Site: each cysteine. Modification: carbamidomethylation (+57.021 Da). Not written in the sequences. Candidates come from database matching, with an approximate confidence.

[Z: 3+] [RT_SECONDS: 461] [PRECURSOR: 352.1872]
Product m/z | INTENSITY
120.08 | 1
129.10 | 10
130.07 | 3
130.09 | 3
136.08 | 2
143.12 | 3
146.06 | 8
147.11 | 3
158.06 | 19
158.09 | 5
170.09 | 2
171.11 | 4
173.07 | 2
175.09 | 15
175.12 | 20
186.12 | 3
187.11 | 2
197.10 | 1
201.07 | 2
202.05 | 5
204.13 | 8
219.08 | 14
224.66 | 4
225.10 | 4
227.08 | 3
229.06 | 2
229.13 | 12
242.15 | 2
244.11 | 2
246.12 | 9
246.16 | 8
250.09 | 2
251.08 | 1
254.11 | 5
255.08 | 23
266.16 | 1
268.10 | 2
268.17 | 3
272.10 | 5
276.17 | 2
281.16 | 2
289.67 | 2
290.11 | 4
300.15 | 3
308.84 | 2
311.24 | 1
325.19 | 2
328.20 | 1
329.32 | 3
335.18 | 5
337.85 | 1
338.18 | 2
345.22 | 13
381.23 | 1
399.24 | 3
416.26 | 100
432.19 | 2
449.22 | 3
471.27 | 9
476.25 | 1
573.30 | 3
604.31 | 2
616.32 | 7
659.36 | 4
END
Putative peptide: [Carbamyl]-SHKPLNMGK, 35%
Observed mass: 1053.540 Da
Fragment assignments: {"129.10": "y1-H2O", "130.09": "y1-NH3", "147.11": "y1", "186.12": "y2-H2O", "187.11": "y2-NH3", "204.13": "y2", "250.09": "b2-H2O", "268.10": "b2", "308.84": "y8³⁺", "335.18": "y3", "432.19": "y4-NH3", "449.22": "y4", "659.36": "y6"}

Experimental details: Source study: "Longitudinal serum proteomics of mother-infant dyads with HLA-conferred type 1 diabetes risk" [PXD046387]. Taxon: Homo sapiens. Serum proteomes were profiled longitudinally in mother-infant dyads with HLA-conferred type 1 diabetes susceptibility, where infants were weaned to extensively hydrolyzed or regular infant formula. Maternal samples were taken in pregnancy, at delivery and postpartum, and infant samples from cord blood onward, to study feeding effects, dyad correlations and perinatal and age-related changes. Experimental condition: material: serum; clinical group: HLA-conferred type 1 diabetes risk; time: time of delivery. The sample was digested using trypsin. Which instrument and fragmentation? Q Exactive HF and HCD.